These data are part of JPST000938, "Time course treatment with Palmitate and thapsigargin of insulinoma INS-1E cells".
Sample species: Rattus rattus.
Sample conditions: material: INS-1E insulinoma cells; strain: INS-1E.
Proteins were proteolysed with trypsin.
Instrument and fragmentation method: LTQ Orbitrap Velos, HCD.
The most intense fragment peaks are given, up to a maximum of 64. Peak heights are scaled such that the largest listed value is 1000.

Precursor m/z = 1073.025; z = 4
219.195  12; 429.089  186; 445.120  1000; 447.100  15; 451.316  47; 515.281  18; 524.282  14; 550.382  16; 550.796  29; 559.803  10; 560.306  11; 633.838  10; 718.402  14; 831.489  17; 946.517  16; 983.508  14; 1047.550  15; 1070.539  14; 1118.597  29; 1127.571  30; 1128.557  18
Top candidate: [+304.2054]-GLNELDTAFM[+15.9949]YC[+57.0215]DGQSESILGSLGLGLGSGDC[+57.0215]TVK[+304.2054] (prob. 0.90)
PTMs: an iTRAQ 8-plex tag on the N-terminus, oxidation on M10, carbamidomethylation on C12, carbamidomethylation on C32 and an iTRAQ 8-plex tag on K35
Chemical formula: C168[13C]14H294N46[15N]2O64S3
Calculated monoisotopic mass: 4288.0799 Da
Bond coverage: 10 of 34
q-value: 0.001
Observed mass: 4288.071 Da
Assigned peaks:
- 451.316: y1
- 550.382: y2
- 983.508: y6
- 1070.539: y7
- 1127.571: y8
- 718.402: b4
- 831.489: b5
- 946.517: b6
- 1047.550: b7
- 1118.597: b8
- 1128.557: y8 isotope